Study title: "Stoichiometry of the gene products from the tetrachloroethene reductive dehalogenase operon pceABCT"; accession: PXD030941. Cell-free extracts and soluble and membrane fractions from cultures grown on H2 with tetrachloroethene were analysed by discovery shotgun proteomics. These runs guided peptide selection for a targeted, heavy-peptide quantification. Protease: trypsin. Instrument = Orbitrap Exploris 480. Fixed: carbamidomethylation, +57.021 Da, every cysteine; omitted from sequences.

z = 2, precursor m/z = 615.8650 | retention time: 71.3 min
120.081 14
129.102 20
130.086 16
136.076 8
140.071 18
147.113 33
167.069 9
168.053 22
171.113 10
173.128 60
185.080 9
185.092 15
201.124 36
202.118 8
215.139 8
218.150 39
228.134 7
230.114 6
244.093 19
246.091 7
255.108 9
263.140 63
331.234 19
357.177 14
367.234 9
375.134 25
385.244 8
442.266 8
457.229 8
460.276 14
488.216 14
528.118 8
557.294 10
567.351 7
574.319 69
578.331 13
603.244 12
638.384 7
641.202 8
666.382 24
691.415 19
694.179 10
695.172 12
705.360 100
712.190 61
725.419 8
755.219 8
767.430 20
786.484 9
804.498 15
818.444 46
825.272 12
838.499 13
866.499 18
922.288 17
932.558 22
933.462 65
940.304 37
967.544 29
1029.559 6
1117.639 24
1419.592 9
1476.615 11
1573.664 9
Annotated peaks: F immonium at 120.081; y1-H2O at 129.102; y1-NH3 at 130.086; y1 at 147.113; b2 at 171.113; b3 at 228.134; y5 at 578.331; y6 at 691.415; y7 at 804.498; y9 at 932.558; y12 at 1117.639
Sequence: IGGAGALIGNLFK (0.90)
Molecular formula: C57H95N15O15
Theoretical neutral mass: 1229.7132 Da
Matched intensity: 15%
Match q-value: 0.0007
Residues whose order the peaks leave open: G5-A6, G9-F12